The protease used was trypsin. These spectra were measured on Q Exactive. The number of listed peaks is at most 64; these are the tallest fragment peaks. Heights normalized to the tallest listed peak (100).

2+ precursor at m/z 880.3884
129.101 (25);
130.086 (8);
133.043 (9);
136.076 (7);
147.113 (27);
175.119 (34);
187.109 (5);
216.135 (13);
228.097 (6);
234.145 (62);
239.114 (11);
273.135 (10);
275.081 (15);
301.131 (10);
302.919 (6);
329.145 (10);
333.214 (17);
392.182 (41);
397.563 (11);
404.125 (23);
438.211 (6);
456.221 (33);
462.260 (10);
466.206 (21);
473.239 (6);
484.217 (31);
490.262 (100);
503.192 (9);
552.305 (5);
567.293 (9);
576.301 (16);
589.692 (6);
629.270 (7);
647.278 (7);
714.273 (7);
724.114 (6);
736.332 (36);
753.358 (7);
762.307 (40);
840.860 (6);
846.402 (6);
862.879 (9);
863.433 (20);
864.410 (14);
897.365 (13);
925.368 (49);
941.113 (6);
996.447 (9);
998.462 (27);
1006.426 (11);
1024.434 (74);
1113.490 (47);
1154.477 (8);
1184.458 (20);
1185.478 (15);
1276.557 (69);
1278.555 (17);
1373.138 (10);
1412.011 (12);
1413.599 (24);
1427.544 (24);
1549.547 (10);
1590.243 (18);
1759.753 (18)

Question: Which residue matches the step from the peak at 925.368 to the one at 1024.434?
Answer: For a gap of 99.066, the match is valine (V), with residue mass 99.068.

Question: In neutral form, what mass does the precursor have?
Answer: 1758.762 Da, found by subtracting 1.00728 from the m/z and multiplying the difference by 2.

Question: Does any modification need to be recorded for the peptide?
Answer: Yes, it is modified: carbamidomethylation on C10.

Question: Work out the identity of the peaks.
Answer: y1 +K at 147.113; y2 +S at 234.145; y3 +V at 333.214; y4 +E at 462.260; y5 +N at 576.301; y6 +C[Carbamidomethyl] at 736.332; y8 +YV at 998.462; y9 +D at 1113.490; y10 +Y at 1276.557; y11 +H at 1413.599; b5 at 484.217; b6 +Y at 647.278; b7 +D at 762.307; b8 +Y at 925.368; b9 +V at 1024.434; b10 +C[Carbamidomethyl] at 1184.458; b12 +NE at 1427.544; b12(2+) at 714.273; y1-18 at 129.101; y1-17 at 130.086; y2-18 at 216.135; b3-18 at 228.097; b4-18 at 329.145; b5-18 at 466.206; b6-18 at 629.270; b9-18 at 1006.426; a5 at 456.221; a9 at 996.447; p at 1759.753; VS internal at 187.109; TH internal at 239.114; HY-28 internal at 273.135; C[Carbamidomethyl]N internal at 275.081; HY internal at 301.131; C[Carbamidomethyl]NE internal at 404.125; VC[Carbamidomethyl]NE internal at 503.192; immonium C(cam) at 133.043; immonium Y at 136.076

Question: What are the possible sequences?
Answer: GSTTHYDYVC[Carbamidomethyl]NEVSK [confident]

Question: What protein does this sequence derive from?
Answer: 6,7-dimethyl-8-ribityllumazine synthase (ribE, A0A0B7H009, Treponema phagedenis), residues 84 to 98.

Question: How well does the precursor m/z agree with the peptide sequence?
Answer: m/z calculated: 880.3832. Resulting error: +5.9 ppm.

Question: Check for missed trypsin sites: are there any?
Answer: No site was missed.